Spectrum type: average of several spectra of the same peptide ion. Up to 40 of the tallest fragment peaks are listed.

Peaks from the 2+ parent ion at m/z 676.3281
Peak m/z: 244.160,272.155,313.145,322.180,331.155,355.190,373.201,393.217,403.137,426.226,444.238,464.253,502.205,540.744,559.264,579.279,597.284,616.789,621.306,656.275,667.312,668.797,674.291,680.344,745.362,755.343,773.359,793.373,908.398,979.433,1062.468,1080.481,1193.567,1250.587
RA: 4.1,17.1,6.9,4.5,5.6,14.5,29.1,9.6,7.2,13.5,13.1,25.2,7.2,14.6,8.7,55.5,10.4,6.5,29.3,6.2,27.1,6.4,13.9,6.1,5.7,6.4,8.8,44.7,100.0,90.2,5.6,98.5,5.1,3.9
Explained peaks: y(2) at 322.180 | y(3) at 393.217 | y(4) at 464.253 | y(5) at 579.279 | y(7) at 793.373 | y(8) at 908.398 | y(9) at 979.433 | y(10) at 1080.481 | y(10) 2+ at 540.744 | y(11) at 1193.567 | y(11) 2+ at 597.284 | y(12) at 1250.587 | b(3) at 272.155 | b(4) at 373.201 | b(5) at 444.238 | b(6) at 559.264 | b(7) at 674.291 | b(8) at 773.359 | y(10)-H2O at 1062.468 | y(12)-H2O 2+ at 616.789 | b(4)-H2O at 355.190 | b(5)-H2O at 426.226 | b(7)-H2O at 656.275 | b(8)-H2O at 755.343 | a(3) at 244.160 | a(8) at 745.362 | precursor-H2O 2+ at 667.312 | internal-TADD at 403.137
Suggested sequence: TGITADDVN[Deamidated]AAFR, confident
Modified residues: deamidation on N9
Theoretical neutral mass: 1350.6416 Da
Bonds covered: 11 of 12
Stretches of unproven order: F12-R13

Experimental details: Origin (species): Zea mays. Which fragmentation method? CID.